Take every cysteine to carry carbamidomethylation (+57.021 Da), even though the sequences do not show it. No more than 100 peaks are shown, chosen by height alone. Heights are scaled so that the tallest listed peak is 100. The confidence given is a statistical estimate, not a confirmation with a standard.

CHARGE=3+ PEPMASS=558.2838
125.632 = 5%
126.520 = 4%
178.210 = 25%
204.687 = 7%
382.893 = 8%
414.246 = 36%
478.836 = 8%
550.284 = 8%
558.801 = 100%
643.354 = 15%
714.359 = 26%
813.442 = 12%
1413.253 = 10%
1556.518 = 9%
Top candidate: RLSTGAGSTQGQDPAAR
Confidence: 60%
Measured neutral mass: 1671.830 Da
Peak identities: 414.246 (y4), 643.354 (b7), 714.359 (y7)

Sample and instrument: Species in the dataset: Spodoptera frugiperda and Trichoplusia ni. The sample: strain: High Five; material: cells; extract: tryptic peptides, high pH reversed-phase prefractionated; method: MaxQuant Andromeda peak list, HCD FTMS. Digested with trypsin. These are deconvoluted peaks, so an ion of higher charge, the precursor included, can appear at its 1+ m/z.